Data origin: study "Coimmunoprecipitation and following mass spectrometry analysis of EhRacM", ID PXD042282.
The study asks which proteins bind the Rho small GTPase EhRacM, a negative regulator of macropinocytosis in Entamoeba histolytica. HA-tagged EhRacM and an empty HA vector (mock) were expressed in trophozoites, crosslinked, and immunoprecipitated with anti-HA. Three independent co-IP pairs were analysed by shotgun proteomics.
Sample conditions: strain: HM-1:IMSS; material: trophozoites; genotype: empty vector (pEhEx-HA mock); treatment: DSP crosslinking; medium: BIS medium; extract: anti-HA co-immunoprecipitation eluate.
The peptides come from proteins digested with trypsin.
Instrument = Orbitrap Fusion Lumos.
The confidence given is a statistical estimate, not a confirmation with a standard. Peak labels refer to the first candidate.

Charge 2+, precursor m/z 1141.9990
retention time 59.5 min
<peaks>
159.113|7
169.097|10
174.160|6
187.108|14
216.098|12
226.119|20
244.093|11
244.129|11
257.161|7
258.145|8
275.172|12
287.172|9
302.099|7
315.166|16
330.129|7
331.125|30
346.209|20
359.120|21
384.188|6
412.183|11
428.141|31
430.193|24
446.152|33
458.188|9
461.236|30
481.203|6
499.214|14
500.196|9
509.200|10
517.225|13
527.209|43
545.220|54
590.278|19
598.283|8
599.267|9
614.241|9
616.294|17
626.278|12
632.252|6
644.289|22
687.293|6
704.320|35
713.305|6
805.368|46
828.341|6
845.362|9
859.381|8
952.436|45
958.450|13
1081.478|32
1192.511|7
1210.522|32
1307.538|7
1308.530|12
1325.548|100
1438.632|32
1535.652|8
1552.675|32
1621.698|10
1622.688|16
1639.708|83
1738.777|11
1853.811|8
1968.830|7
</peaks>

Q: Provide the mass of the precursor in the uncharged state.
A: With 1.00728 as the proton mass, (m/z − 1.00728) × 2 = 2281.983 Da.

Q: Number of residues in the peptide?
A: 21 residues.

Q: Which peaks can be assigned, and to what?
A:
  275.17 y2
  346.21 y3
  461.24 y4
  590.28 y5
  704.32 y6
  805.37 y7
  952.44 y8
  1081.48 y9
  1210.52 y10
  1325.55 y11
  1438.63 y12
  1552.68 y13
  1639.71 y14
  1738.78 y15
  1853.81 y16
  1968.83 y17
  187.11 b2
  244.13 b3
  315.17 b4
  430.19 b5
  545.22 b6
  644.29 b7
  845.36 b9
  958.45 b10
  257.16 y2-H2O
  258.15 y2-NH3
  687.29 y6-NH3
  1192.51 y10-H2O
  1307.54 y11-H2O
  1308.53 y11-NH3
  1535.65 y13-NH3
  1621.70 y14-H2O
  1622.69 y14-NH3
  169.10 b2-H2O
  226.12 b3-H2O
  412.18 b5-H2O
  527.21 b6-H2O
  626.28 b7-H2O
  713.31 b8-H2O
  828.34 b9-NH3
  159.11 a2
  287.17 a4
  517.23 a6
  616.29 a7
  216.10 TN internal
  244.09 NE internal
  302.10 ADD internal
  330.13 DDV internal
  331.13 SGAD internal
  359.12 NED internal

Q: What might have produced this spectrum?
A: VSGADDVSNIDEEFTNEDAQK (confidence 99%)

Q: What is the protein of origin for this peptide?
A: non-specific serine/threonine protein kinase (EHI_004790, A0A8U0WQ28), residues 298 to 318.

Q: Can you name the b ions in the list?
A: b2, b3, b4, b5, b6, b7, b9 and b10.

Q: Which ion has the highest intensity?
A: The peak at m/z 1325.548 is y11: the last 11 residues (DEEFTNEDAQK), charge 1+.

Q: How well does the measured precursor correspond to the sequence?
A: Referenced to the computed m/z of 1141.9984, the error is +0.5 ppm.